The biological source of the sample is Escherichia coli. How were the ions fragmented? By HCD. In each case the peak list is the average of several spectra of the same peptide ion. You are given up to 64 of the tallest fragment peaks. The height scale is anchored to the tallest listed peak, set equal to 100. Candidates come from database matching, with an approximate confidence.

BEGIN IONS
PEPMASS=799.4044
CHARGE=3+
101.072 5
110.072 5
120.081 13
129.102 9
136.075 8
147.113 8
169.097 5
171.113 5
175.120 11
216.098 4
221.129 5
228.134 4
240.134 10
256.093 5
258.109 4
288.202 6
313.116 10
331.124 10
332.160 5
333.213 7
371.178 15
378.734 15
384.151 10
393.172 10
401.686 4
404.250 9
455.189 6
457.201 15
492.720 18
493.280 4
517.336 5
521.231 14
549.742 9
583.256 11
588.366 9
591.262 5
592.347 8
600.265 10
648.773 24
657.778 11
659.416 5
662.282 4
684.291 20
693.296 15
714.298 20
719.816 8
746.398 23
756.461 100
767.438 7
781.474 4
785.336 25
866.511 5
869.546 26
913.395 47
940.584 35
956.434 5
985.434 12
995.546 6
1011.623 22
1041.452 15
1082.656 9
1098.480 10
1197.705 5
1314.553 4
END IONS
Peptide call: GGGR[+43.0058]PDMAQAGGTDAAALPAALASVK, probability 0.99
Modified residues: carbamylation on R4
Calculated mass: 2395.1914 Da
Matched intensity: 76%
Bonds covered: 19 of 25
Protein match: Alanine--tRNA ligase (alaS, P00957)
Taxon: Escherichia coli
Order taken from the database: G1-R4, P5-D6, P19-A20, S24-V25
Labelled peaks: 756.461 (y8) | 913.395 (b9) | 940.584 (y10) | 869.546 (y9) | 785.336 (b8) | 648.773 (b14-H2O²⁺) | 1011.623 (y11) | 714.298 (b7) | 684.291 (b15-H2O²⁺) | 492.720 (b10²⁺) | 1041.452 (b11) | 693.296 (b15²⁺) | 378.734 (y8²⁺) | 371.178 (b4) | 457.201 (b9²⁺) | 521.231 (b11²⁺) | 657.778 (b14²⁺) | 583.256 (b6) | 240.134 (int(PAA)) | 331.124 (int(GGTD)) | 393.172 (b8²⁺) | 1098.480 (b12) | 600.265 (b13²⁺) | 129.102 (y1-H2O) | 588.366 (y6) | 404.250 (y4) | 1082.656 (y12) | 549.742 (b12²⁺) | 719.816 (b16-H2O²⁺) | 147.113 (y1) | 333.213 (y3) | 101.072 (Q immonium) | 517.336 (y5) | 169.097 (int(PA)) | 591.262 (b13-H2O²⁺) | 216.098 (int(GGT)) | 1314.553 (b14) | 258.109 (int(DAA))